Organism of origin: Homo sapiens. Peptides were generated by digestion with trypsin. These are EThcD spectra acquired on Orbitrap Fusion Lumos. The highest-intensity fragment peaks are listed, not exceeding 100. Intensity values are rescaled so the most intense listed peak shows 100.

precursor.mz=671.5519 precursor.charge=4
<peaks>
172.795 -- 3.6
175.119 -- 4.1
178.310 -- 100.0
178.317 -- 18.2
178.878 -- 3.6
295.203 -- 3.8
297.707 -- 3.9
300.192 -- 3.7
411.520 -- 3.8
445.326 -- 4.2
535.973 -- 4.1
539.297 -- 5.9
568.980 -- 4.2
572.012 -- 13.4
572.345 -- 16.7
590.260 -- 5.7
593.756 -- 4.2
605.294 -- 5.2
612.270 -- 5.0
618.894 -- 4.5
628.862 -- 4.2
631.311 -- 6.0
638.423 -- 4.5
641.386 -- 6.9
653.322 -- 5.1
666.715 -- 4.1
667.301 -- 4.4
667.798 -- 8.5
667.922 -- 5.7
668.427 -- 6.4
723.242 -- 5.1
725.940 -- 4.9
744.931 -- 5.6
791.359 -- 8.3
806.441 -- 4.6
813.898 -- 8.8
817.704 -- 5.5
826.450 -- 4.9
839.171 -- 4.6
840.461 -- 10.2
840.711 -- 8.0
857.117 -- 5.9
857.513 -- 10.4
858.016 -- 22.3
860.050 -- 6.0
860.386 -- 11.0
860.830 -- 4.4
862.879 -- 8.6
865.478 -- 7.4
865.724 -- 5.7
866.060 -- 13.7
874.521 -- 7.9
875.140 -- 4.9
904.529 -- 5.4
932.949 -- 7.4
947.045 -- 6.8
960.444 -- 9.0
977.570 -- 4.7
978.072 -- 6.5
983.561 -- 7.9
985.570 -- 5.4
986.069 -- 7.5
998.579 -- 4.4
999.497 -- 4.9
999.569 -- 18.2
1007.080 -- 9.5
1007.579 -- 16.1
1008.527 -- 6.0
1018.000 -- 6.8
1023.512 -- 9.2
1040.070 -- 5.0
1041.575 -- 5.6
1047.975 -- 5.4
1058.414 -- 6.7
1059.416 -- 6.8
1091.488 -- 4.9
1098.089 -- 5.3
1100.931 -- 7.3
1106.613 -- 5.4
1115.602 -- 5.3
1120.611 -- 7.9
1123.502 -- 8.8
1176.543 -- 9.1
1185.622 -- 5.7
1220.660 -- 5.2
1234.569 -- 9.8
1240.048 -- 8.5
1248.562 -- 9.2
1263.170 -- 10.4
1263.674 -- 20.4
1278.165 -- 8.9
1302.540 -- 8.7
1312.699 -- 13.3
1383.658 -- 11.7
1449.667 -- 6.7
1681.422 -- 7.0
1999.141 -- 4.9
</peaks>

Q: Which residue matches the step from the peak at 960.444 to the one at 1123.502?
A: The gap equals 163.058 and corresponds to tyrosine (Y), which has a residue mass of 163.063.

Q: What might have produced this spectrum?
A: MGAPESGLAEYLFDKHTLGDSDNES [secure]

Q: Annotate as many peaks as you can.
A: c24(3+)+i at 866.06, c13 at 1383.66, b24(3+)+i at 860.39, c22(2+) at 1176.54, c10 at 960.44, c11 at 1123.50, c15(2+) at 813.90, z12+1 at 1302.54, z15(2+) at 862.88, z23(2+) at 1240.05, c17(2+) at 932.95, c19(2+) at 1018.00, z10+1 at 1059.42, z10 at 1058.41, b24(3+) at 860.05, c6 at 590.26, c24(3+) at 865.72, z19(2+) at 1047.98, y7 at 723.24, z20(2+) at 1091.49, z11(2+) at 593.76

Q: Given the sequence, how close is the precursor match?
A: Calculated m/z: 671.5512; error: +1.1 ppm.

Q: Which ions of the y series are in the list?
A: y7.

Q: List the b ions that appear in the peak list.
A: b24.